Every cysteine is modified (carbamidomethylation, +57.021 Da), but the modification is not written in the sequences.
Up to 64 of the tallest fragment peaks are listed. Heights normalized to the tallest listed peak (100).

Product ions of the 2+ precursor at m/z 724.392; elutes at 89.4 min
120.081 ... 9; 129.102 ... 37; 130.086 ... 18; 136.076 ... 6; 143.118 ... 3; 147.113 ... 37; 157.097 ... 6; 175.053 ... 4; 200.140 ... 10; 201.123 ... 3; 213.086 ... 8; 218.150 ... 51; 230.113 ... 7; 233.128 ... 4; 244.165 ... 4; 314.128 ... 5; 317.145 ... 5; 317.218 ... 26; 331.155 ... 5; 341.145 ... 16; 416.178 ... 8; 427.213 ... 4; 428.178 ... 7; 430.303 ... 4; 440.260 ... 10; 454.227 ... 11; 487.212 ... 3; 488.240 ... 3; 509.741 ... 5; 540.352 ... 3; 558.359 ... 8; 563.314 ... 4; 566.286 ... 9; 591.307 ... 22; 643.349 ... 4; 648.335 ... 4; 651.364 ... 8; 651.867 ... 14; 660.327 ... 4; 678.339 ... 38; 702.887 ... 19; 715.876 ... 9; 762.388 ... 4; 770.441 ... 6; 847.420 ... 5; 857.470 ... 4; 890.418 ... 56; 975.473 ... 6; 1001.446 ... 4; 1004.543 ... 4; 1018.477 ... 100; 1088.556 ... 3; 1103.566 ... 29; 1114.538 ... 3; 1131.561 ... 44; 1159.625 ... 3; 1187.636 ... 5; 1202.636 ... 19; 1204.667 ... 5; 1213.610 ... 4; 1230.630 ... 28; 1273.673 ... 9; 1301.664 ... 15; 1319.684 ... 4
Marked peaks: y1 +K 147.113 | y2 +A 218.150 | y3 +V 317.218 | y4 +I 430.303 | y5 +Q 558.359 | y7 +PD 770.441 | y8 +S 857.470 | y9 +F 1004.543 | b1 +(+43.01)-M 175.053 | b2 +R 331.155 | b4 +IF 591.307 | b5 +S 678.339 | b7 +PD 890.418 | b8 +Q 1018.477 | b8^2 509.741 | b9 +I 1131.561 | b9^2 566.286 | b10 +V 1230.630 | b11 +A 1301.664 | y1-H2O 129.102 | y1-NH3 130.086 | y2-H2O 200.140 | y2-NH3 201.123 | b2-NH3 314.128 | b3-NH3 427.213 | b5-H2O 660.327 | b8-NH3 1001.446 | b9-NH3 1114.538 | b10-NH3 1213.610 | a4 563.314 | a9 1103.566 | a10 1202.636 | a11 1273.673 | p-NH3^2 715.876 | int(PD) 213.086 | int(PDQ) 341.145 | int(SPDQ) 428.178 | int(PDQI) 454.227 | immonium F 120.081
What it could be:
1. (+43.01)-MRIFSPDQIVAK: very likely, 85%
Formula: C64H106N18O18S; Calculated mass: 1446.7653 Da; Explained intensity: 82%; Bond coverage: 10 of 11; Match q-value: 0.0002; Organism: Trichoplusia ni; Observed mass: 1446.769 Da

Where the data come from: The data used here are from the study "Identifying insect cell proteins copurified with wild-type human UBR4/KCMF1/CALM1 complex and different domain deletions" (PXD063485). Derived from Trichoplusia ni. Experimental condition: strain: High Five cells; material: purified recombinant human UBR4/KCMF1/CALM1 complex with copurified insect proteins; extract: HisTrap affinity and size-exclusion purification. Proteolytic enzyme: trypsin. Instrument and fragmentation method: Orbitrap Exploris 480, HCD.